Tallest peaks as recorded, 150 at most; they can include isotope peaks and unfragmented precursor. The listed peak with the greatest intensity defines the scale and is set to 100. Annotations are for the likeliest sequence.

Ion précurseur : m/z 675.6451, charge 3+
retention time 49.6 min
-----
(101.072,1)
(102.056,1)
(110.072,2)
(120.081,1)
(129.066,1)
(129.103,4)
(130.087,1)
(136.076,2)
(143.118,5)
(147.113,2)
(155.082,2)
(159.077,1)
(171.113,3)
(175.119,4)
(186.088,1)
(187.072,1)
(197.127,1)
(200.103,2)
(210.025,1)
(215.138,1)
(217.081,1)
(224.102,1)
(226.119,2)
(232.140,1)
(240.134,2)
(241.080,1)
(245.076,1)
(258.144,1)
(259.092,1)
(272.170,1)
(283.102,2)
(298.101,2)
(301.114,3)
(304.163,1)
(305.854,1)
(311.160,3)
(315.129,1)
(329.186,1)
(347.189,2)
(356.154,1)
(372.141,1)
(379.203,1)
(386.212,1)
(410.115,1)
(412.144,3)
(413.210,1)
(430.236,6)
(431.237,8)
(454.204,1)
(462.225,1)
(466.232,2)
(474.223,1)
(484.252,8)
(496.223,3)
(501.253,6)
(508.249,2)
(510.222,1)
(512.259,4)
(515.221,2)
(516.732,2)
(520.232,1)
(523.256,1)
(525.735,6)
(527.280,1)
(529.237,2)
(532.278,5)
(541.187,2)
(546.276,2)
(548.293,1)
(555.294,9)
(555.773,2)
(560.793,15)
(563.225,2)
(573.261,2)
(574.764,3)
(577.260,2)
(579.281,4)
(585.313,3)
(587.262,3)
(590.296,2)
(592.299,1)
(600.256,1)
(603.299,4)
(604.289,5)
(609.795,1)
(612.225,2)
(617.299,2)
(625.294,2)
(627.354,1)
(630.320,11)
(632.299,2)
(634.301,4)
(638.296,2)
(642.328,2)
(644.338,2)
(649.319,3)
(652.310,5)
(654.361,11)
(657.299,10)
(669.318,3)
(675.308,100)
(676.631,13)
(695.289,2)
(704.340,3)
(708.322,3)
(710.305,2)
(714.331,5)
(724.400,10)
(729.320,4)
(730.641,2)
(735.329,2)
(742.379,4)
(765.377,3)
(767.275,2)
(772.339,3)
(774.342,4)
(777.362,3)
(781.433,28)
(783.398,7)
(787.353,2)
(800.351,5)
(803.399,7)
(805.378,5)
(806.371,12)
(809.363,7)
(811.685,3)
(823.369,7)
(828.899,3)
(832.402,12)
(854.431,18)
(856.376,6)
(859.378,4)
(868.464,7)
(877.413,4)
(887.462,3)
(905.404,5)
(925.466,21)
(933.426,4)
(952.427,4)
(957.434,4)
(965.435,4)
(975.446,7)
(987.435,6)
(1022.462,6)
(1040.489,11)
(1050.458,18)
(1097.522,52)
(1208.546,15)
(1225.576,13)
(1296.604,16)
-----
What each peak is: 147.113 y1 +K; 347.189 y3 +AE; 484.252 y4 +H; 555.294 y5 +A; 654.361 y6 +V; 783.398 y7 +E; 854.431 y8 +A; 925.466 y9 +A; 1040.489 y10 +D; 1097.522 y11 +G; 1225.576 y12 +Q; 1296.604 y13 +A; 777.362 y15++ +QE; 171.113 b2 +AV; 600.256 b6; 800.351 b8 +EA; 129.103 y1-H2O; 130.087 y1-NH3; 258.144 y2-H2O; 329.186 y3-H2O; 466.232 y4-H2O; 765.377 y7-H2O; 1208.546 y12-NH3; 604.289 y12-H2O++; 704.340 y14-H2O++; 143.118 a2; 301.114 int. DGQ; 315.129 int. GQE; 101.072 Imm-Q; 102.056 Imm-E; 110.072 Imm-H
Matches:
1) AVEDGQEAQGDAAEVAHAEK, 0.99
Modifications: none
Molecular formula: C82H129N25O35
Theoretical neutral mass: 2023.9083 Da
Precursor error: +2.6 ppm
Backbone bonds with an ion: 15 of 19
Order taken from the database: A1-V2, E3-G5, A18-E19

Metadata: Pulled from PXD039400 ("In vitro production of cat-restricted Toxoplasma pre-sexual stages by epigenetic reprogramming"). Organisms in this study: Homo sapiens and Toxoplasma gondii RH. The sample: strain: RH AP2XII-1 mAID / AP2XI-2 mAID; material: infected human foreskin fibroblast cells; genotype: AP2XII-1 and AP2XI-2 conditional double knockdown (auxin-inducible degron); treatment: indole-3-acetic acid (AP2 depletion); time: 48 h; medium: DMEM with 10% fetal bovine serum. Cleaved with trypsin. These spectra were measured on Q Exactive HF.